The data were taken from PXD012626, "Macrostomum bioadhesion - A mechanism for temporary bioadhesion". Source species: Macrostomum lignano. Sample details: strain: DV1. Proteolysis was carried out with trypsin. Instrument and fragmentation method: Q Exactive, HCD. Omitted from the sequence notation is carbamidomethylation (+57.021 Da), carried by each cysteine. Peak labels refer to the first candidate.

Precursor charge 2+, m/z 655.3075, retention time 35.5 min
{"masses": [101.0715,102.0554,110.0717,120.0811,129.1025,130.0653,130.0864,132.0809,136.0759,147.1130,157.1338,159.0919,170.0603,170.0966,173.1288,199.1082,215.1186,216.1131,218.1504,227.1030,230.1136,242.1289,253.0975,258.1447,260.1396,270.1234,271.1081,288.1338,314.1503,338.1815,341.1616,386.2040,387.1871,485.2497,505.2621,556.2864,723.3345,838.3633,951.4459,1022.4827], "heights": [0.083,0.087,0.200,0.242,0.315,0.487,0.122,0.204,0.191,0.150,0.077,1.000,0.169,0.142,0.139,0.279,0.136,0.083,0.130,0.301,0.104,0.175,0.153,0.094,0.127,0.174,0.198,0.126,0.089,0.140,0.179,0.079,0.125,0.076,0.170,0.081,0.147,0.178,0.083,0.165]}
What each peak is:
| m/z | ion |
|---|---|
| 101.0715 | Q immonium |
| 102.0554 | E immonium |
| 129.1025 | y1-18 |
| 130.0864 | y1-17 |
| 147.1130 | y1 |
| 159.0919 | W immonium |
| 230.1136 | internal-TQ |
| 258.1447 | y2-18 |
| 260.1396 | a2 |
| 270.1234 | b2-18 |
| 288.1338 | b2 |
| 341.1616 | b3-18 |
| 386.2040 | y3-18 |
| 387.1871 | y3-17 |
| 505.2621 | y4 |
| 723.3345 | y6 |
| 838.3633 | y7 |
| 951.4459 | y8 |
| 1022.4827 | y9 |
ID: WTALDSMTQEK
Confidence in the match: high
Mods: none